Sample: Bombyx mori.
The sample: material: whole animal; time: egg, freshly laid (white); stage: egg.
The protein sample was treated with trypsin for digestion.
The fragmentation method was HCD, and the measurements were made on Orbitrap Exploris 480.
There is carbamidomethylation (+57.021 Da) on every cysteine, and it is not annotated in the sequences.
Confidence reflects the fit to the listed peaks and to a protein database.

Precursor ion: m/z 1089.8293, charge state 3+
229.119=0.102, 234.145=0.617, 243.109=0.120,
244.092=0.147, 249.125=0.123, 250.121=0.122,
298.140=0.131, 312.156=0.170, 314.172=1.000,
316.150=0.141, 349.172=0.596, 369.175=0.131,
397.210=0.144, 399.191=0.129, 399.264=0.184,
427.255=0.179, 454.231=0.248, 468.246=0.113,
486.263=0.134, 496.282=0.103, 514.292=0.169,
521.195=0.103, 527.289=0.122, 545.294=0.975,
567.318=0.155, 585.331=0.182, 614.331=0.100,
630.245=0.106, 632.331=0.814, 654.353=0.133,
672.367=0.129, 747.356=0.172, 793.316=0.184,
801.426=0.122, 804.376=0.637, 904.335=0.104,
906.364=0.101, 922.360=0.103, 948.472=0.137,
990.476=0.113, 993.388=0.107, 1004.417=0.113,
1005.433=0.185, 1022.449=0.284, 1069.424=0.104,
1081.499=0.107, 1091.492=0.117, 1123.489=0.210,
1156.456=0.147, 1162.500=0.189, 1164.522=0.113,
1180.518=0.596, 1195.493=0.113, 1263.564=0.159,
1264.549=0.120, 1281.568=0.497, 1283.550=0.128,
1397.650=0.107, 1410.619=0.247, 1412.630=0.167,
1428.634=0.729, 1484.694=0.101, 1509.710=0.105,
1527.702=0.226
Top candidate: VVDLSASFEGSQDQNYVFTGTW[+31.9898]GDSPVDSK, probability 0.90
Modifications: dioxidation on W22 | Molecular formula: C142H207N35O54 | Calculated monoisotopic mass: 3266.4528 Da | Intensity explained: 77% | Bonds covered: 18 of 29 | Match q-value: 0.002 | Protein match: Vitellogenin (A0A8R2M827)
Ion assignments:
234.145: y2
349.172: y3
545.294: y5
632.331: y6
747.356: y7
804.376: y8
1022.449: y9
1123.489: y10
1180.518: y11
1281.568: y12
1428.634: y13
1527.702: y14
314.172: b3
427.255: b4
514.292: b5
585.331: b6
672.367: b7
948.472: b9
527.289: y5-18
1005.433: y9-17
1162.500: y11-18
1263.564: y12-18
1264.549: y12-17
1410.619: y13-18
1509.710: y14-18
496.282: b5-18
567.318: b6-18
654.353: b7-18
801.426: b8-18
399.264: a4
229.119: internal-DL
243.109: internal-QN
244.092: internal-QD
249.125: internal-FT
298.140: internal-DLS-18
312.156: internal-PVD
316.150: internal-DLS
399.191: internal-DSPV